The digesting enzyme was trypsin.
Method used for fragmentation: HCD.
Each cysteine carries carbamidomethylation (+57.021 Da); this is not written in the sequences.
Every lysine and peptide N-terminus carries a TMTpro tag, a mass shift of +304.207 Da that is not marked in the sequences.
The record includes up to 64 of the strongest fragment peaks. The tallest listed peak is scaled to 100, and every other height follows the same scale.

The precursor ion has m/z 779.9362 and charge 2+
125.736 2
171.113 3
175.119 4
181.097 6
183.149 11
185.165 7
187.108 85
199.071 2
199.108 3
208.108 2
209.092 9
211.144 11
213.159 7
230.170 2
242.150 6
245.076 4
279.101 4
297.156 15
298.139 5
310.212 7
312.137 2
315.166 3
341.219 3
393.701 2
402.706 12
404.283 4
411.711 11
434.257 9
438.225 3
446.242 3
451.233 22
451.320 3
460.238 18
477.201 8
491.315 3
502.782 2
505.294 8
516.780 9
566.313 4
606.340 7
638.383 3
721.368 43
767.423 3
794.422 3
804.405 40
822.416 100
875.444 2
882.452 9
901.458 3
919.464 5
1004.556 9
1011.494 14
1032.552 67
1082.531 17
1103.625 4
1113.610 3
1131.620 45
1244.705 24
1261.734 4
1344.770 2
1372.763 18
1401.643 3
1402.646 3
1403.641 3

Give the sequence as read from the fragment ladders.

The neutral mass calculated from the precursor m/z 779.9362 and charge 2+ is 1557.858 Da.

Here is the b series, read from the N-terminus and starting from a proton (1.007):
b1 434.257: +433.250 = E with the terminal +304.21
b2 505.294: +71.037 = A
b3 606.340: +101.046 = T
b4 721.368: +115.028 = D
b5 822.416: +101.048 = T
b6 919.464: +97.048 = P
b7 1032.552: +113.088 = L/I
b8 1131.620: +99.068 = V
b9 1244.705: +113.085 = L/I
b10 1372.763: +128.058 = Q
From the final b ion to the full peptide (MH+, water subtracted): 168.09 = a mass that would fit A + P

From these steps alone: EATDTPLVLQ{168.09}. L = Leu or Ile.

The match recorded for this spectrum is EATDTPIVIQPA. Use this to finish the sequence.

- PA: calculated 168.090, observed 168.09
Its calculated mass is 1557.857 Da, and the precursor gives 1557.858.

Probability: 99%
Peak labels:
  187.108 y2
  315.166 y3
  434.257 b1
  505.294 b2
  606.340 b3
  721.368 b4
  822.416 b5
  919.464 b6
  1032.552 b7
  1131.620 b8
  1244.705 b9
  1372.763 b10
  297.156 y3-18
  298.139 y3-17
  804.405 b5-18
  901.458 b6-18
  1113.610 b8-18
  794.422 a5
  1004.556 a7
  1103.625 a8
  1344.770 a10
  171.113 internal TP-28
  181.097 internal TP-18
  183.149 internal PI-28
  185.165 internal IV-28
  199.108 internal TP
  211.144 internal PI
  213.159 internal IV
  242.150 internal IQ
  310.212 internal PIV
  341.219 internal VIQ